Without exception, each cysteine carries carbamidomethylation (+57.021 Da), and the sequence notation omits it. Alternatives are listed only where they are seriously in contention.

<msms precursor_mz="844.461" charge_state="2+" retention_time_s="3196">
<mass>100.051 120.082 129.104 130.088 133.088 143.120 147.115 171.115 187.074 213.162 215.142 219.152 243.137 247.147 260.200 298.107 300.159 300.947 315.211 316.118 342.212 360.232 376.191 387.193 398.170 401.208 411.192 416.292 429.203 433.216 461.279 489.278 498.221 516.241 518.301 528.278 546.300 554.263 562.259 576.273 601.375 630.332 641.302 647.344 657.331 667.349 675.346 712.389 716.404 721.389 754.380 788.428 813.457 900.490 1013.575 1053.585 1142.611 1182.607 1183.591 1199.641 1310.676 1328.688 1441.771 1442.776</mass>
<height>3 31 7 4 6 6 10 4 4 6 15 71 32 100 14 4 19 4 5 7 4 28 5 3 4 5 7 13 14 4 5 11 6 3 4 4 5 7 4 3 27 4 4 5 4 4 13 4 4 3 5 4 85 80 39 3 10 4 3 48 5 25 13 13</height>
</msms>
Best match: FVLEGELSPDGQGVIK (prob. 99%)
Elemental formula: C76H122N18O25
Theoretical neutral mass: 1686.8829 Da
Explained intensity: 89%
Bonds covered: 12 of 15
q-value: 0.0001
Precursor neutral mass: 1686.907 Da
Order taken from the database: F1-V2, G11-Q12, G13-V14
Peak identities: 247.147: b2 | 813.457: y8 | 900.490: y9 | 219.152: a2 | 1199.641: y12 | 1013.575: y10 | 243.137: internal-LE | 120.082: Imm-F | 360.232: b3 | 601.375: y6 | 1328.688: y13 | 300.159: internal-LEG | 215.142: internal-LE-CO | 429.203: internal-LEGE | 260.200: y2 | 1442.776: y14 M+1 | 416.292: y4 | 1441.771: y14 | 675.346: b6 | 489.278: b4 | 147.115: y1 | 1142.611: y11 | 129.104: y1-H2O | 554.263: internal-PDGQGV | 316.118: internal-EGE | 213.162: internal-VL | 546.300: b5 | 461.279: a4 | 647.344: a6 | 1310.676: y13-H2O | 130.088: y1-NH3 | 187.074: internal-EG | 398.170: internal-PDGQ | 716.404: y7 | 657.331: b6-H2O | 712.389: y14-H2O²⁺ | 1182.607: y12-NH3 | 298.107: internal-EGE-H2O | 788.428: b7 | 518.301: a5 | 387.193: internal-GELS | 721.389: y14²⁺

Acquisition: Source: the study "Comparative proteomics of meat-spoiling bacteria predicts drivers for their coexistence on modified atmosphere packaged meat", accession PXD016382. Sample conditions: material: bacterial cells; medium: meat simulation medium; time: exponential growth phase. For digestion, trypsin was used. Spectra were recorded on Q Exactive HF-X using HCD fragmentation.